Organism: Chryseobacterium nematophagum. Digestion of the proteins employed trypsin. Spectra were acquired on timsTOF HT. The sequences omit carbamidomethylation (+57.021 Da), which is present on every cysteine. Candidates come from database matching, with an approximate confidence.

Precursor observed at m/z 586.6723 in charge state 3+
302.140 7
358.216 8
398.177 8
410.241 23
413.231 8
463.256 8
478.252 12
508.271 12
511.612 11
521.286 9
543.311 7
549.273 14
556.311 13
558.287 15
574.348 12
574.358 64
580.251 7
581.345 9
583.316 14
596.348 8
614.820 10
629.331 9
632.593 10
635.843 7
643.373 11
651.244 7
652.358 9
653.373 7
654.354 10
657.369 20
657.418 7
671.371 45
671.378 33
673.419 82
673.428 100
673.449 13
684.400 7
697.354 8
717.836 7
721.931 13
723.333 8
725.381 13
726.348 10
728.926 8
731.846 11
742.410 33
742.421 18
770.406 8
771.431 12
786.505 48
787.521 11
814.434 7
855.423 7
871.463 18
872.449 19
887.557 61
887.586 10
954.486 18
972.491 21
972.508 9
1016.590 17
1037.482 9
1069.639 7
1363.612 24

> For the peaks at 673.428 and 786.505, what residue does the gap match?
The gap equals 113.077 and corresponds to leucine or isoleucine (L/I), which has a residue mass of 113.084.

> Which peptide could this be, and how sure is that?
SDLKNLAETLVNLTVK
Certainty: 0.99

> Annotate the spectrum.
{"y5": 574.36, "y6": 673.43, "y7": 786.51, "y8": 887.56, "y9": 1016.59, "y13²⁺": 721.93, "b5": 558.29, "b6": 671.37, "b7": 742.41, "b8": 871.46, "b9": 972.49, "y10-H2O": 1069.64, "b6-H2O": 653.37, "b6-NH3": 654.35, "b7-NH3": 725.38, "b9-H2O": 954.49, "a6": 643.37}

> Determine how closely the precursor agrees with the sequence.
Calculated m/z 586.6718 implies an error of +0.9 ppm.

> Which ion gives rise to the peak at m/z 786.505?
The peak at m/z 786.505 is the ion y7, which here means the last 7 residues (LVNLTVK), charge 1+.